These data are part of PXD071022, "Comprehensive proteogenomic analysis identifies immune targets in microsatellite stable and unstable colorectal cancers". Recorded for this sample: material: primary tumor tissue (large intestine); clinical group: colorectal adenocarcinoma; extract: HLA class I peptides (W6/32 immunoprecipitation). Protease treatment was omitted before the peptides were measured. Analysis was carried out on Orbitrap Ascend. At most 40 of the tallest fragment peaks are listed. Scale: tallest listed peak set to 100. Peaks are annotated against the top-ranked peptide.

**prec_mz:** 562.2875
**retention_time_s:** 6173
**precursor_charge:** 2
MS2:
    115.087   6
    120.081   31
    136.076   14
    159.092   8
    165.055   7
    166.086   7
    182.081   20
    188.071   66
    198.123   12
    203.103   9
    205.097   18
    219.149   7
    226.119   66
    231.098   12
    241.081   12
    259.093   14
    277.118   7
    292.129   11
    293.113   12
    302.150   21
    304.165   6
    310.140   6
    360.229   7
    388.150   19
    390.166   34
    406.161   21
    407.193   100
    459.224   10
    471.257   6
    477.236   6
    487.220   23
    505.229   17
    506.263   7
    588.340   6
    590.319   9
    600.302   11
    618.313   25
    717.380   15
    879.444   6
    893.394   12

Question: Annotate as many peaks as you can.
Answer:
* 120.081 = F immonium
* 136.076 = Y immonium
* 182.081 = y1
* 198.123 = int. PQ-28
* 226.119 = int. PQ
* 231.098 = a2
* 241.081 = b2-18
* 259.093 = b2
* 277.118 = int. EF
* 292.129 = y2-18
* 293.113 = y2-17
* 310.140 = y2
* 360.229 = int. FVL
* 388.150 = b3-18
* 390.166 = y3-17
* 406.161 = b3
* 407.193 = y3
* 477.236 = a4
* 487.220 = b4-18
* 505.229 = b4
* 506.263 = y4
* 590.319 = a5
* 600.302 = b5-18
* 618.313 = b5
* 717.380 = b6

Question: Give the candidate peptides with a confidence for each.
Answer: {"EEFVLVPQY": "99%"}